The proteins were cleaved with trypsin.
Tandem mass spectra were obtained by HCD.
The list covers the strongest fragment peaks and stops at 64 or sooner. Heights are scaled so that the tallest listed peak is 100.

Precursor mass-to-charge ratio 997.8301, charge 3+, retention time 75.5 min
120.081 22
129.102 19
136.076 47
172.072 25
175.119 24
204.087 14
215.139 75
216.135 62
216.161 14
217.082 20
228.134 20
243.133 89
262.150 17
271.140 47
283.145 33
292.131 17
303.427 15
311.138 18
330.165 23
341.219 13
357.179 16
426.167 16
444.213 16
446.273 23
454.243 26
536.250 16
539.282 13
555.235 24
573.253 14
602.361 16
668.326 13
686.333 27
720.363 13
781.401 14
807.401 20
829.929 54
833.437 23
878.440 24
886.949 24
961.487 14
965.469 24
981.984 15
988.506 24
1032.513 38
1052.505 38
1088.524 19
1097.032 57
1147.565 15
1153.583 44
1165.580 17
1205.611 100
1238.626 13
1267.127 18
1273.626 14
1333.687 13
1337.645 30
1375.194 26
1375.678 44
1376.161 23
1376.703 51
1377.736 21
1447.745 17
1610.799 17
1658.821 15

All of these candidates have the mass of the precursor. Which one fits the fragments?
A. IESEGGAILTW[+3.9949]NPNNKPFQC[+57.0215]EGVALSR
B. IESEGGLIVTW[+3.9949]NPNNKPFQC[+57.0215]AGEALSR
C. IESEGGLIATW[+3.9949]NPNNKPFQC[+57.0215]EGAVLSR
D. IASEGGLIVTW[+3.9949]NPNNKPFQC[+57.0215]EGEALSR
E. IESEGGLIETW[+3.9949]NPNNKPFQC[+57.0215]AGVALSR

The peptide is IESEGGLIETW[+3.9949]NPNNKPFQC[+57.0215]AGVALSR (E). b and y ions matched to peaks: 11 for A, 13 for B, 12 for C, 4 for D and 25 for E.

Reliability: good
Fragment assignments:
- 175.12: y1
- 262.15: y2
- 446.27: y4
- 602.36: y6
- 833.44: y8
- 961.49: y9
- 1205.61: y11
- 1333.69: y12
- 1447.75: y13
- 781.40: y14++
- 1658.82: y15
- 829.93: y15++
- 886.95: y16++
- 981.98: y17++
- 1032.51: y18++
- 1097.03: y19++
- 1153.58: y20++
- 1238.63: y22++
- 1267.13: y23++
- 1375.19: y25++
- 243.13: b2
- 330.17: b3
- 573.25: b6
- 686.33: b7
- 1273.63: b23++
- 878.44: y16-NH3++
- 1088.52: y19-NH3++
- 555.24: b6-H2O
- 668.33: b7-H2O
- 215.14: a2
- 217.08: int(ES)
- 228.13: int(GGL)
- 292.13: int(TW[+3.9949])
- 341.22: int(GGLI)
- 357.18: int(EGGL)
- 454.24: int(PNNK)
- 120.08: imm. F